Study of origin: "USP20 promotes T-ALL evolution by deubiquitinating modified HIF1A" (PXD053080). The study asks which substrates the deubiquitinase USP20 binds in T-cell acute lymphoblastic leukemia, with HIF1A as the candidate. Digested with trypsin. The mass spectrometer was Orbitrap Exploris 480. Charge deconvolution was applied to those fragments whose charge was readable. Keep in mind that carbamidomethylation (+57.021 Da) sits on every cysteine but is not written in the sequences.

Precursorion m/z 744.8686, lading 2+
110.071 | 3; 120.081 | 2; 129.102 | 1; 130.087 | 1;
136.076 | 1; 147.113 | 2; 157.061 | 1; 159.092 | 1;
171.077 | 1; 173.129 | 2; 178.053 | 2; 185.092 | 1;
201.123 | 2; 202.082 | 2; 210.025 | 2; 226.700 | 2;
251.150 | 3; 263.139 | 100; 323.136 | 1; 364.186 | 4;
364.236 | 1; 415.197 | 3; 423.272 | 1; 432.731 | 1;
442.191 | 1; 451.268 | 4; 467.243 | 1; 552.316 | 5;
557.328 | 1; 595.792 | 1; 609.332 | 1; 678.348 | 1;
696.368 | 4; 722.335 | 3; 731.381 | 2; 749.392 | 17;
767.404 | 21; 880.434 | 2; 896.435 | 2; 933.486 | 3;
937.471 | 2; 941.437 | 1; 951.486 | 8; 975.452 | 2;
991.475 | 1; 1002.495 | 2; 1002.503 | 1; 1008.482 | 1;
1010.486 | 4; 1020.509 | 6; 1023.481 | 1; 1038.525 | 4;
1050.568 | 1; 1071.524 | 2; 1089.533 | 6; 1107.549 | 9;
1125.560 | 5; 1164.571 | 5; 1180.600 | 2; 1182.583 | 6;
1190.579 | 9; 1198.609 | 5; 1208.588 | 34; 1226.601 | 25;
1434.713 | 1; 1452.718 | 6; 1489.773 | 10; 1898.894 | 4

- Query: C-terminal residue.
  Phenylalanine, i.e. F.

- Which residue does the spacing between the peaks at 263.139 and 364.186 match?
  The separation is 101.047, consistent with threonine (T) at residue mass 101.048.

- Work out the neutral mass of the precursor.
  The expression (m/z − 1.00728) × 2 evaluates to 1487.723 Da.

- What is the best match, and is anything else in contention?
  TVLHTGSAPSSSTPF (99%)

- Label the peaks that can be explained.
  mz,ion
263.14,y2
1208.59,b13-18
1226.60,b13
767.40,b8
749.39,b8-18
1107.55,b12-18
951.49,b10
1020.51,b11-18
552.32,b5
1198.61,a13
1125.56,b12
1038.53,b11
364.19,y3
451.27,b4
696.37,b7
722.34,y7
251.15,int(LH)
110.07,imm(H)
933.49,b10-18
120.08,imm(F)
173.13,a2
201.12,b2
432.73,b9^2
185.09,int(PS)
423.27,a4
678.35,b7-18
467.24,b10-18^2
609.33,b6